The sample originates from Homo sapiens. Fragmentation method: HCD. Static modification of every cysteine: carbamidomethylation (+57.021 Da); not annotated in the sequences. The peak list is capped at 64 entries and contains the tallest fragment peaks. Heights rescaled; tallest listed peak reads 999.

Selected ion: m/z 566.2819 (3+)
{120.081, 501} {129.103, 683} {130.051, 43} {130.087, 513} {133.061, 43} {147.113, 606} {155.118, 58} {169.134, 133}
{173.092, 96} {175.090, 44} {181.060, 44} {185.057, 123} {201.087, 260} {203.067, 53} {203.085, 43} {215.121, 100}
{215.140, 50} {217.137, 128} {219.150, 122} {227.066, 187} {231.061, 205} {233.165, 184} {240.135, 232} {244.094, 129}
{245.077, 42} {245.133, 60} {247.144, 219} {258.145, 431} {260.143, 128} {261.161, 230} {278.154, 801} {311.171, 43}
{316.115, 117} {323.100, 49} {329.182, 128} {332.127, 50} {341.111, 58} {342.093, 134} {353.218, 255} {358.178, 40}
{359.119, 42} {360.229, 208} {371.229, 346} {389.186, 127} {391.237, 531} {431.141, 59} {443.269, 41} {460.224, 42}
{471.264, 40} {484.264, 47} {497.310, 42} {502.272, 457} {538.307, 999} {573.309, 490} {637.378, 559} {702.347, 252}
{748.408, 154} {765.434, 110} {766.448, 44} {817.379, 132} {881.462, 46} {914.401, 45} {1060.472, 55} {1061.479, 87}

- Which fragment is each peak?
  120.081 immonium F
129.103 y1-H2O
130.087 y1-NH3
147.113 y1
173.092 AE-CO internal
175.090 MA-CO internal
201.087 AE internal
203.067 DD-CO internal
203.085 MA internal
217.137 IM-CO internal
219.150 VF-CO internal
227.066 ED-H2O internal
231.061 DD internal
233.165 FL-CO internal
240.135 b2-H2O
244.094 DQ internal
245.077 ED internal
245.133 IM internal
247.144 VF internal
258.145 b2
260.143 y2-H2O
261.161 FL internal
278.154 y2
316.115 AED internal
332.127 MAE internal
353.218 b3-H2O
359.119 DDQ internal
360.229 VFL internal
371.229 b3
391.237 y3
431.141 AEDD internal
484.264 b4-H2O
502.272 b4
538.307 y4
573.309 b5
637.378 y5
702.347 b6
748.408 y6-NH3
765.434 y6
817.379 b7
914.401 b8-H2O
1060.472 b9

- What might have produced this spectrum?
  KEIMAEDDQVFLMK [99%]

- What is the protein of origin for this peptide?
  Cytoplasmic dynein 1 light intermediate chain 1 (DYNC1LI1, Q9Y6G9), residues 365 to 378.

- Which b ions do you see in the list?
  b2, b3, b4, b5, b6, b7 and b9.

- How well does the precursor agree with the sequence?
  +1.6 ppm, based on a calculated m/z of 566.2810.